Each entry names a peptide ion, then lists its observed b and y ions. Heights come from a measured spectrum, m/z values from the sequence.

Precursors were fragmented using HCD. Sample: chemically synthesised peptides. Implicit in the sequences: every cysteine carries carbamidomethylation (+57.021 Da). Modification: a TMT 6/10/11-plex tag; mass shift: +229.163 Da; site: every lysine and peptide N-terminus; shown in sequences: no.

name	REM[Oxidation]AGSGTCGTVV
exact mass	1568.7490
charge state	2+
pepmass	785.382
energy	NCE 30
Product m/z, INTENSITY, ion
217.155, 136, y2+
598.273, 91, b9++
626.784, 182, b10++
636.302, 182, y6+
677.308, 999, b11++
726.842, 726, b12++
1353.609, 45, b11+
//

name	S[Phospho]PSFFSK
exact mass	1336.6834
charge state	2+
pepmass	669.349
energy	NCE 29
Product m/z, INTENSITY, ion
376.276, 170, y1+
397.169, 999, b1+
463.308, 150, y2+
471.268, 10, y6++
610.376, 150, y3+
757.445, 90, y4+
844.477, 30, y5+
875.390, 30, b5+
941.529, 699, y6+
//

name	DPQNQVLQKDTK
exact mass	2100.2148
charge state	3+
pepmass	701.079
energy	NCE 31
Product m/z, INTENSITY, ion
345.197, 999, b1+
376.276, 140, y1+
442.250, 20, b2+
475.308, 70, y4++
477.323, 430, y2+
539.337, 110, y5++
570.308, 60, b3+
592.350, 120, y3+
684.351, 80, b4+
709.443, 50, y8++
755.443, 100, b9++
766.464, 80, y9++
812.410, 120, b5+
812.957, 430, b10++
830.493, 20, y10++
863.480, 40, b11++
879.020, 959, y11++
911.478, 130, b6+
949.608, 70, y4+
1024.562, 50, b7+
1077.667, 80, y5+
1190.751, 80, y6+
1289.819, 20, y7+
//

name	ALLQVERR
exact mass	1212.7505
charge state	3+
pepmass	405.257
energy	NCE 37
Product m/z, INTENSITY, ion
166.114, 300, y2++
175.119, 509, y1+
230.635, 10, y3++
280.169, 30, y4++
301.207, 559, b1+
331.220, 70, y2+
344.198, 30, y5++
400.741, 50, y6++
414.291, 999, b2+
457.283, 90, y7++
460.263, 50, y3+
527.375, 400, b3+
559.331, 60, y4+
655.434, 170, b4+
687.390, 40, y5+
754.502, 30, b5+
800.474, 20, y6+
883.545, 40, b6+
//

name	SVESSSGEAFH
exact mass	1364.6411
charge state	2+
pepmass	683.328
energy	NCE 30
Product m/z, INTENSITY, ion
156.077, 999, y1+
303.145, 290, y2+
317.202, 20, b1+
374.182, 120, y3+
416.271, 60, b2+
545.313, 90, b3+
560.246, 20, y5+
632.345, 40, b4+
647.278, 20, y6+
719.377, 70, b5+
806.409, 70, b6+
821.342, 20, y8+
863.431, 90, b7+
992.473, 290, b8+
1063.510, 519, b9+
1210.579, 420, b10+
//

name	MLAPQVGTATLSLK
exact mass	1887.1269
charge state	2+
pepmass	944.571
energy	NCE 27
Product m/z, INTENSITY, ion
361.211, 180, b1+
376.276, 170, y1+
474.295, 310, b2+
489.360, 50, y2+
545.332, 999, b3+
576.392, 120, y3+
642.385, 10, b4+
672.408, 130, y11++
689.476, 40, y4+
707.927, 30, y12++
764.469, 10, y13++
770.443, 70, b5+
790.524, 50, y5+
861.561, 40, y6+
869.512, 120, b6+
926.533, 30, b7+
962.608, 30, y7+
1019.630, 130, y8+
1027.581, 20, b8+
1098.618, 20, b9+
1118.698, 30, y9+
1246.757, 10, y10+
1312.750, 20, b11+
1343.810, 260, y11+
1399.782, 10, b12+
1414.847, 50, y12+
1527.931, 20, y13+
//

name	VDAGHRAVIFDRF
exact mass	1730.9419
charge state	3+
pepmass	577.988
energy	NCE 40
Product m/z, INTENSITY, ion
166.086, 290, y1+
322.187, 649, y2+
329.239, 310, b1+
355.195, 40, b5++
433.246, 140, b6++
437.214, 90, y3+
444.266, 999, b2+
468.764, 150, b7++
512.290, 40, y8++
515.303, 180, b3+
518.298, 340, b8++
574.841, 200, b9++
584.283, 90, y4+
644.849, 450, y11++
648.375, 160, b10++
697.367, 190, y5+
705.888, 470, b11++
709.383, 120, b5+
796.435, 140, y6+
867.472, 320, y7+
//

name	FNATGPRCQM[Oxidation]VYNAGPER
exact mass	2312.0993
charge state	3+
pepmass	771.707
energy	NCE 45
Product m/z, INTENSITY, ion
175.119, 999, y1+
377.239, 290, b1+
401.214, 120, y3+
458.236, 280, y4+
487.274, 120, b7++
491.282, 519, b2+
529.273, 230, y5+
562.319, 400, b3+
567.290, 80, b8++
631.319, 180, b9++
643.316, 210, y6+
663.366, 420, b4+
704.837, 30, b10++
720.388, 390, b5+
806.379, 300, y7+
817.441, 60, b6+
905.448, 240, y8+
1005.480, 50, b16++
//

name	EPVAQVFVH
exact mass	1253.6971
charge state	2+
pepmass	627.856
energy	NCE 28
Product m/z, INTENSITY, ion
156.077, 999, y1+
255.145, 250, y2+
359.213, 170, b1+
402.214, 110, y3+
456.266, 10, b2+
501.282, 60, y4+
555.334, 140, b3+
626.371, 160, b4+
629.341, 10, y5+
700.378, 10, y6+
754.430, 529, b5+
853.498, 500, b6+
896.499, 60, y8+
1000.567, 480, b7+
1099.635, 380, b8+
//